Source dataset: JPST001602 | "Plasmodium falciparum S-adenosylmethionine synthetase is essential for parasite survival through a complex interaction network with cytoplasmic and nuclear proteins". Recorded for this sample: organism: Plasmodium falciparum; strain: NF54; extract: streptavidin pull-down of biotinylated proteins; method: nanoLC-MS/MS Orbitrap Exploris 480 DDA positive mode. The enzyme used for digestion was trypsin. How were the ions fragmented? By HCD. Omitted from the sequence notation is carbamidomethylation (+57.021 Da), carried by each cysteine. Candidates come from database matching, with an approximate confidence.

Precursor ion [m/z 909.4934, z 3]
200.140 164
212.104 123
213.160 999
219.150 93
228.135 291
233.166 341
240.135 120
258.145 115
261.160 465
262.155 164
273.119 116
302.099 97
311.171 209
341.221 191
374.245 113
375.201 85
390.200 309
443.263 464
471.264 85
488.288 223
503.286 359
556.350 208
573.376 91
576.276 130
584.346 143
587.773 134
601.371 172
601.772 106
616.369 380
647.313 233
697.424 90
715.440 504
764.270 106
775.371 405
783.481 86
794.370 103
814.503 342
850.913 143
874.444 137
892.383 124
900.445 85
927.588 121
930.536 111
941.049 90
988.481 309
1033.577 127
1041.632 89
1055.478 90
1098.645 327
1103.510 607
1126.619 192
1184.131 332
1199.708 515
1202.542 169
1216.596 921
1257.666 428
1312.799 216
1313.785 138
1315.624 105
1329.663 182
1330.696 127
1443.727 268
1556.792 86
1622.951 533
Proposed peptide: IVFN[+0.9840]GEADEKPNVITGNLVVILNEK
Certainty: confident
PTMs: deamidation on N4 | Chemical formula: C122H200N30O40 | Explained intensity: 49% | Bonds covered: 16 of 24 | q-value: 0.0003 | Measured neutral mass: 2725.458 Da
What each peak is:
200.140	internal-NL-28
212.104	internal-PN
213.160	b_2
228.135	internal-NL
258.145	y_2-18
273.119	internal-TGN
302.099	internal-N[+0.9840]GE
311.171	internal-PNV
341.221	internal-ILN
390.200	y_3
503.286	y_4
616.369	y_5
697.424	y_6-18
715.440	y_6
814.503	y_7
900.445	b_17(2+)
927.588	y_8
1033.577	y_19(2+)
1041.632	y_9
1098.645	y_10
1126.619	y_21(2+)
1184.131	y_22(2+)
1199.708	y_11
1257.666	y_23(2+)
1312.799	y_12
1315.624	b_12
1622.951	y_15